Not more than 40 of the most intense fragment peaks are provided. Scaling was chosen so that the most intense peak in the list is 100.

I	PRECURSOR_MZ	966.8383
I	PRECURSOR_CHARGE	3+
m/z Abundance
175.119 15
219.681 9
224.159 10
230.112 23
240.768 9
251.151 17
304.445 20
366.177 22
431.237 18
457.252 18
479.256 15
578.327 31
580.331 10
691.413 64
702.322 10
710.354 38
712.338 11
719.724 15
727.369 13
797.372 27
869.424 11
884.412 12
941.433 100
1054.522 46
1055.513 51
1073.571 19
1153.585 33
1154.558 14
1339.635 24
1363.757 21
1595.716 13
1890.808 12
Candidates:
* LHDLVLPLVM(+15.99)GVQQGEVLGSSPYTSSR 99%
Modified residues: oxidation on M10
Formula: C127H208N34O41S
Cleavages seen: 13 of 26
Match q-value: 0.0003
Source protein: Proline-, glutamic acid- and leucine-rich protein 1 (PELP1, Q8IZL8)
Protein positions: 548-574
Species: Homo sapiens
Precursor neutral mass: 2897.493 Da
Interpreted peaks:
  175.12 y1
  251.15 b2
  366.18 b3
  479.26 b4
  578.33 b5
  691.41 b6
  710.35 y6
  797.37 y7
  884.41 y8
  941.43 y9
  1054.52 y10
  1153.59 y11
  1339.64 y13

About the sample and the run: The analysed material came from Homo sapiens. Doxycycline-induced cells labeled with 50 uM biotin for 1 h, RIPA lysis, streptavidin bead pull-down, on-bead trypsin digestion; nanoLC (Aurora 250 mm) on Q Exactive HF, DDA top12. Experimental condition: material: cells; extract: streptavidin pull-down of biotinylated proteins. For digestion, trypsin was used. The peptides were measured on Q Exactive HF. Where isotope peaks gave a fragment's charge, it was converted to its singly charged m/z.